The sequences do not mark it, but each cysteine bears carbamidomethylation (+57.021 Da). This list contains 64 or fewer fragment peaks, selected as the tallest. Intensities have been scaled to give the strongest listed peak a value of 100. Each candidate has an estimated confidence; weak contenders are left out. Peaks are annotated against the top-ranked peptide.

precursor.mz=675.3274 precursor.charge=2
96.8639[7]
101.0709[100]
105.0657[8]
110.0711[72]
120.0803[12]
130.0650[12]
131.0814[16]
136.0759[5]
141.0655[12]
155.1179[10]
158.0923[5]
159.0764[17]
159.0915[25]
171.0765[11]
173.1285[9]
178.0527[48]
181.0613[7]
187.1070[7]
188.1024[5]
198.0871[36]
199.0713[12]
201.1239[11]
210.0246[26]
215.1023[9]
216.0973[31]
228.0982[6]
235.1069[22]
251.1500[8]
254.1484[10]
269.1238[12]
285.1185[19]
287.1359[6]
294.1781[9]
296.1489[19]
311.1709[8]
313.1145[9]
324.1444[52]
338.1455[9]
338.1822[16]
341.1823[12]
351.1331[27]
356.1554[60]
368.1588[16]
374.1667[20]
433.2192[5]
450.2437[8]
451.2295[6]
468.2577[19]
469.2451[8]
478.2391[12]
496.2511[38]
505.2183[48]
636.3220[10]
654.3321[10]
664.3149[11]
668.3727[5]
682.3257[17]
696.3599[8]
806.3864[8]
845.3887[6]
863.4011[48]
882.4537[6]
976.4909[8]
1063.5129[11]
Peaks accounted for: y2 (368.16); y3 (505.22); y6 (806.39); y7 (863.40); y8 (976.49); y9 (1063.51); b2 (159.08); b3 (287.14); b4 (374.17); y7-H2O (845.39); b2-H2O (141.07); b3-H2O (269.12); b4-H2O (356.16); b5-H2O (469.25); a2 (131.08); internal SIH (338.18); imm. Q (101.07); imm. H (110.07); imm. Y (136.08); imm. W (159.09)
Best match: ASQSIGTSIHWY
Certainty: high
Competing matches: n/a
Molecular formula: C61H88N16O19 | Monoisotopic mass: 1348.6412 Da | Mass error: -0.7 ppm | Protein match: Immunoglobulin kappa variable 5-48 (Igkv5-48, P01642) | Protein positions: 45-56 | Observed mass: 1348.640 Da | Residues the ladder does not order: A1-S2, T7-I9, W11-Y12

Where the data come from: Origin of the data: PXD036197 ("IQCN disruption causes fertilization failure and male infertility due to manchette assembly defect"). This one is from Mus musculus. The sample: strain: C57BL/6J; material: testis; time: 8 weeks of age; extract: calmodulin immunoprecipitation eluate. Peptides were generated by digestion with trypsin. The mass spectrometer used for acquisition was Q Exactive HF. Fragment peaks have been charge-reduced to 1+ wherever their charge could be determined.